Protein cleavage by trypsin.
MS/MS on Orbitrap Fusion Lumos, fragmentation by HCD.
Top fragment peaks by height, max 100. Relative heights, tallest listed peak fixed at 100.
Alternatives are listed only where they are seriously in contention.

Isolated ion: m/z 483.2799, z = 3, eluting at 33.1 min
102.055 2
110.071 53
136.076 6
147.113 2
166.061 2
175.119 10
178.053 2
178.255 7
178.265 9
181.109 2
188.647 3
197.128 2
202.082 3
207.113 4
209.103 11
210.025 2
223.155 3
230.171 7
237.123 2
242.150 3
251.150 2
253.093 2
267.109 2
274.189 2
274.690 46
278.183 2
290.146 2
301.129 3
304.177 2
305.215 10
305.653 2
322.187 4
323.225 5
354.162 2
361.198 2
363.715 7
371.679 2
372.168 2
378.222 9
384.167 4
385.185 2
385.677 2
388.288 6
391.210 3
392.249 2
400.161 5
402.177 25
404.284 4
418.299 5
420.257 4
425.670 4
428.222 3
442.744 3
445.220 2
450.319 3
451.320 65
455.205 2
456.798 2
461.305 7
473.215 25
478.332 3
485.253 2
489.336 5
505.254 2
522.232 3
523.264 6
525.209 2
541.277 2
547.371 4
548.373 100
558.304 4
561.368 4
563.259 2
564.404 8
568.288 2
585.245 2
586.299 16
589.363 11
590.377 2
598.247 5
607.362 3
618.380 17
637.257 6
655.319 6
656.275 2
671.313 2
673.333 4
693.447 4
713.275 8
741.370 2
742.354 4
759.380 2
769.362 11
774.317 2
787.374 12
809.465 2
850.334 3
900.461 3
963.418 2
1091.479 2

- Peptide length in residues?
  The peptide has 10 residues.

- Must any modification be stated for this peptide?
  Modified: yes (a TMTpro tag on K10).

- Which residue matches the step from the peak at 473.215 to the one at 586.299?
  The difference is 113.084, which corresponds to leucine or isoleucine (L/I), residue mass 113.084.

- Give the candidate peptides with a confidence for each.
  TYHALSNLPK[+304.2071] (prob. 99%)

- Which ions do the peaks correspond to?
  m/z 451.320: y1
m/z 548.373: y2
m/z 274.690: y2 2+
m/z 402.177: b3
m/z 473.215: b4
m/z 586.299: b5
m/z 673.333: b6
m/z 787.374: b7
m/z 900.461: b8
m/z 384.167: b3-H2O
m/z 455.205: b4-H2O
m/z 568.288: b5-H2O
m/z 655.319: b6-H2O
m/z 769.362: b7-H2O
m/z 385.185: b7-H2O 2+
m/z 385.677: b7-NH3 2+
m/z 237.123: a2
m/z 445.220: a4
m/z 558.304: a5
m/z 759.380: a7
m/z 181.109: HA-CO internal
m/z 202.082: SN internal
m/z 209.103: HA internal
m/z 301.129: YH internal
m/z 322.187: HAL internal
m/z 372.168: YHA internal
m/z 485.253: YHAL internal
m/z 110.071: imm(H)
m/z 136.076: imm(Y)
m/z 305.215: cleaved tag

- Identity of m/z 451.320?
  Ion: y1. m/z: 451.320. Corresponds to the last residue (K), charge 1+.

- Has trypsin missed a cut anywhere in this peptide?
  Zero missed sites.